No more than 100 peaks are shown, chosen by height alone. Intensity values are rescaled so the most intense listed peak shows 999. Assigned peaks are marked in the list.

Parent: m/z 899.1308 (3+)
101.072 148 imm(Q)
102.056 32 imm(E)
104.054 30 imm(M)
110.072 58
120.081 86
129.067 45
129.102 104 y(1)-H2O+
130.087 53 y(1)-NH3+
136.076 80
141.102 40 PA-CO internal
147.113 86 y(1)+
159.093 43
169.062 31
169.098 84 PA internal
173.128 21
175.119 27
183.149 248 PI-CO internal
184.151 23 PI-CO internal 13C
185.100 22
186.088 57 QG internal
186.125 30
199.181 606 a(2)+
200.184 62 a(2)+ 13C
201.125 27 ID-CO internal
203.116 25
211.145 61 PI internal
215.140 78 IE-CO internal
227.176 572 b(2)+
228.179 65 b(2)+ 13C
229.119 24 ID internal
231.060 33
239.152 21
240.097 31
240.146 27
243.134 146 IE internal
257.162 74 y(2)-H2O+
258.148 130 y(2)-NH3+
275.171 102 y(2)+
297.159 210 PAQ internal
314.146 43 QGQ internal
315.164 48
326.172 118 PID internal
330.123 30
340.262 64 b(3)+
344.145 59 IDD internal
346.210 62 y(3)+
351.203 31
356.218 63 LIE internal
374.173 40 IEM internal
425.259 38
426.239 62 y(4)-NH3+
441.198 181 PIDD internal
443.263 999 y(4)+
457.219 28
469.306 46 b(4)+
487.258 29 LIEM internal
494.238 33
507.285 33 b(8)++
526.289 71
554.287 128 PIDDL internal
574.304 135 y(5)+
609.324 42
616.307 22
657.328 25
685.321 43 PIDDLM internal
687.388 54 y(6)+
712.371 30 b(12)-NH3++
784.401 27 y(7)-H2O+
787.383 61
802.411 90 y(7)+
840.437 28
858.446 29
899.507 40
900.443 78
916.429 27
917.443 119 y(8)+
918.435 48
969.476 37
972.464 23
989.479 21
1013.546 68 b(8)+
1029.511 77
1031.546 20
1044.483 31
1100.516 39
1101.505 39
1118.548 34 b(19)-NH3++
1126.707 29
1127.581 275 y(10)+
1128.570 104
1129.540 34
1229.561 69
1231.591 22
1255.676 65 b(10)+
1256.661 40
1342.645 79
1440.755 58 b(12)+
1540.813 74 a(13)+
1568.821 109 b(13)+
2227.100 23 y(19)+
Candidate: LLIEMEQRLEQGQPIDDLMPAQK 99%
Elemental formula: C116H195N31O38S2
Theoretical neutral mass: 2694.3721 Da
Precursor error: -0.6 ppm
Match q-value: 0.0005
Observed mass: 2694.371 Da

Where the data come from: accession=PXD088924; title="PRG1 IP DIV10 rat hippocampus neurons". Species: Rattus norvegicus. Sample conditions: material: primary hippocampal neurons, immunoprecipitate; time: 10 days in vitro. The digesting enzyme was trypsin. The mass spectrometer used for acquisition was Q Exactive HF-X. Peaks come from MaxQuant's processed lists, in which most multiply charged fragments are given as 1+.